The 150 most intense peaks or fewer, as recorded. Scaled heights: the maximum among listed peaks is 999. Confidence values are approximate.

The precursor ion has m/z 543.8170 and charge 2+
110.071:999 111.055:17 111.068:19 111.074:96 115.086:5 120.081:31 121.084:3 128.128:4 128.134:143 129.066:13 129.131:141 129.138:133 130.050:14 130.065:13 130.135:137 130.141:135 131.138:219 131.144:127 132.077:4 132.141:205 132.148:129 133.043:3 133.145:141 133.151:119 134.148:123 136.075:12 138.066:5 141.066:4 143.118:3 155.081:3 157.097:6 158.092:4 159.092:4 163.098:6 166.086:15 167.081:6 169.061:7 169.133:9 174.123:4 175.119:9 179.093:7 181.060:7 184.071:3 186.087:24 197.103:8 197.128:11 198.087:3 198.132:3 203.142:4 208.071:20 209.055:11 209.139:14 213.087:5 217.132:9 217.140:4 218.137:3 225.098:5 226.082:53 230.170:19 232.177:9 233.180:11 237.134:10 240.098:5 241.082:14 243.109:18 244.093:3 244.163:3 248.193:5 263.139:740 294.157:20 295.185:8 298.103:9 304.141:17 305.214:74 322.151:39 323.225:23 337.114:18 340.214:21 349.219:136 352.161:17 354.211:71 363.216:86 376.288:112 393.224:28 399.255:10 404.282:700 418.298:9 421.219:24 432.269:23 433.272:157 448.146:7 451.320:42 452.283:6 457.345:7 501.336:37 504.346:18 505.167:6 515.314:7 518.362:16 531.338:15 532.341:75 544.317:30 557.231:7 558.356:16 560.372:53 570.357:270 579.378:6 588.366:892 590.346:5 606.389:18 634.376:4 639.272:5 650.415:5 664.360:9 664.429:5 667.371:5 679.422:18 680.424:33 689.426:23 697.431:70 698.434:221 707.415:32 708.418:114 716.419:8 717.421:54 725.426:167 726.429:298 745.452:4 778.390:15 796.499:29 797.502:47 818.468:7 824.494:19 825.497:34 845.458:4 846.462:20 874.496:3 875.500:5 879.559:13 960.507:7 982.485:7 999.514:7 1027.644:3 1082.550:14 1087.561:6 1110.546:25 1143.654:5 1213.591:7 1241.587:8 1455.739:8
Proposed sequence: [+304.2071]-VPSHVPF
Reliability: 0.95
Not ruled out: none
PTMs: a TMTpro tag on the N-terminus; Explained intensity: 74%; Cleavages seen: 6 of 6; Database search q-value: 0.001; Taxon: Rattus norvegicus; Stretches of unproven order: none
Peak labels: 110.071 is immonium H; 111.074 is immonium H iso1; 120.081 is immonium F; 121.084 is immonium F iso1; 128.128 is reporter; 128.134 is reporter; 129.131 is reporter; 129.138 is reporter; 130.135 is reporter; 130.141 is reporter; 131.138 is reporter; 131.144 is reporter; 132.141 is reporter; 132.148 is reporter; 133.145 is reporter; 133.151 is reporter; 134.148 is reporter; 166.086 is y1+; 169.133 is int(VP-CO); 197.103 is int(SH-CO); 197.128 is int(VP); 198.132 is int(VP) iso1; 209.139 is int(HV-CO); 225.098 is int(SH); 237.134 is int(HV); 263.139 is y2+; 304.141 is int(PSH-H2O); 305.214 is whole tag; 322.151 is int(PSH); 354.211 is b4-H2O++; 363.216 is b4++; 376.288 is a1+; 404.282 is b1+; 421.219 is int(PSHV); 501.336 is b2+; 560.372 is a3+; 570.357 is b3-H2O+; 588.366 is b3+; 697.431 is a4+; 707.415 is b4-H2O+; 725.426 is b4+; 796.499 is a5+; 824.494 is b5+

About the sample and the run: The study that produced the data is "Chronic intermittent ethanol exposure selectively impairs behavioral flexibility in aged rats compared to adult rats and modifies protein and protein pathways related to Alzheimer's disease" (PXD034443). The sample was prepared from Rattus norvegicus. Digestion was done with trypsin. Acquisition instrument: Q Exactive HF.